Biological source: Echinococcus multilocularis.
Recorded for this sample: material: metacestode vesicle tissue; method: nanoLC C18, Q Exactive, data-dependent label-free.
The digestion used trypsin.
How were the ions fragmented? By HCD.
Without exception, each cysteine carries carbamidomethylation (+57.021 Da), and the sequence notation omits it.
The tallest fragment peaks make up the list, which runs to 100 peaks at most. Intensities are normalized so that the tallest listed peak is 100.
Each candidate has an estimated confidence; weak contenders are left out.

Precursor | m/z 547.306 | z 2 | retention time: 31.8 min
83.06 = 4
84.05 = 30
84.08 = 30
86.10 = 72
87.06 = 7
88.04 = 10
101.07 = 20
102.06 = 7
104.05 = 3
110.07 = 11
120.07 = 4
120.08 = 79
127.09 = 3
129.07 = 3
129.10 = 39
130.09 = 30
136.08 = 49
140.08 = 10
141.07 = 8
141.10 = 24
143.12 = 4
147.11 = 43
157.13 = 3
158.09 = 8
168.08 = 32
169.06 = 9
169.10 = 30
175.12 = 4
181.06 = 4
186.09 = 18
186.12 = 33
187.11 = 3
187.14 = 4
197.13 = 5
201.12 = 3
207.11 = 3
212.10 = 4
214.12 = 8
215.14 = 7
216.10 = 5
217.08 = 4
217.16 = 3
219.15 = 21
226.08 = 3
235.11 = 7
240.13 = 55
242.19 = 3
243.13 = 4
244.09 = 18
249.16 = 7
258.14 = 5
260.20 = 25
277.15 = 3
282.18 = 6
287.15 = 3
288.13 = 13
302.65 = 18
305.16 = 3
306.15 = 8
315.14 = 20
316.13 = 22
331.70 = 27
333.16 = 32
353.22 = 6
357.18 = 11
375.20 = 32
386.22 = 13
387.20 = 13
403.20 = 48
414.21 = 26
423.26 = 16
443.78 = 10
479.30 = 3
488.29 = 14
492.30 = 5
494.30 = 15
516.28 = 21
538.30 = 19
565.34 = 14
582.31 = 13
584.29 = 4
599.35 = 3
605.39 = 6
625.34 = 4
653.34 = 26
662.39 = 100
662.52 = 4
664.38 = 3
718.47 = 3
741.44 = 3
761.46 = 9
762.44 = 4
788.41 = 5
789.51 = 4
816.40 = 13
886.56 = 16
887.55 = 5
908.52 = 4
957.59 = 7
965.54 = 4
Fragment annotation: {"y1 +K": 147.11, "y2 +L": 260.20, "y3 +Y": 423.26, "y4 +A": 494.30, "y5 +A": 565.34, "y6 +P": 662.39, "y6²⁺": 331.70, "y7 +V": 761.46, "y8 +F": 908.52, "y9 +G": 965.54, "b2 +QG": 186.09, "b3 +F": 333.16, "y1-H2O": 129.10, "y1-NH3": 130.09, "y2-H2O": 242.19, "b2-H2O": 168.08, "b2-NH3": 169.06, "b3-H2O": 315.14, "b3-NH3": 316.13, "b4-H2O": 414.21, "b6-H2O": 582.31, "b7-H2O": 653.34, "b8-H2O": 816.40, "a1": 101.07, "a2": 158.09, "a3": 305.16, "precursor-H2O²⁺": 538.30, "int. PA-CO": 141.10, "int. PA": 169.10, "int. VP": 197.13, "int. AY-CO": 207.11, "int. AY": 235.11, "int. PAA": 240.13, "int. YL-CO": 249.16, "int. YL": 277.15, "int. AAY": 306.15, "int. PAAY": 403.20, "int. PAAYL": 516.28, "immonium Q-NH3": 84.05, "immonium K-NH3": 84.08, "immonium L/I": 86.10, "immonium F": 120.08, "immonium Y": 136.08}
ID: QGFVPAAYLK
Estimated probability: 0.99
Molecular formula: C53H80N12O13; Intensity explained: 71%; Bonds covered: 9 of 9; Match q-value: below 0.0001; Protein match: Spectrin alpha actinin (EmuJ_000151600, A0A087VZH0); Residues: 1029-1038; Measured neutral mass: 1092.597 Da; Stretches of unproven order: none